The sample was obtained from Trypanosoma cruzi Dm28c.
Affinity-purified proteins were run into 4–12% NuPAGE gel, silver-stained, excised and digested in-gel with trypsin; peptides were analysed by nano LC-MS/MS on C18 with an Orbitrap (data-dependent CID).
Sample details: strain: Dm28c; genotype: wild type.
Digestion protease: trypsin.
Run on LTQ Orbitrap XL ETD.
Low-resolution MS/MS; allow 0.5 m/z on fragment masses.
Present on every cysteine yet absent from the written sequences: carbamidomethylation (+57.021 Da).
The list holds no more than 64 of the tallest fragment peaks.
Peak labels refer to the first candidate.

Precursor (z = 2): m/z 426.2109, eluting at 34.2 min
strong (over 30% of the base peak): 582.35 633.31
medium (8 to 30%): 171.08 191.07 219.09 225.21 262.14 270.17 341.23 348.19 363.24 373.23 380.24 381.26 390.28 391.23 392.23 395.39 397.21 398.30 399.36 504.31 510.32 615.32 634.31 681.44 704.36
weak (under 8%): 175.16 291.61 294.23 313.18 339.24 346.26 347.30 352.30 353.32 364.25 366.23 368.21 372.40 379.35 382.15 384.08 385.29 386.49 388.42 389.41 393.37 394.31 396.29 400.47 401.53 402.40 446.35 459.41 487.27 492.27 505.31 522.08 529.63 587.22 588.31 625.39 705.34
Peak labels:
262.14  y2
391.23  y3
504.31  y4
633.31  y5
704.36  y6
219.09  b2
348.19  b3
705.34  b6
373.23  y3-H2O
487.27  y4-NH3
615.32  y5-H2O
191.07  a2
505.31  y4 isotope
634.31  y5 isotope
Possible identities:
#1 FAEIES[+27.9949]K (90%)
Mods: formylation on S6
Monoisotopic mass: 850.4072 Da
Precursor error: -0.0 ppm
Matched intensity: 42%
Backbone bonds with an ion: 6 of 6
Residues whose order the peaks leave open: none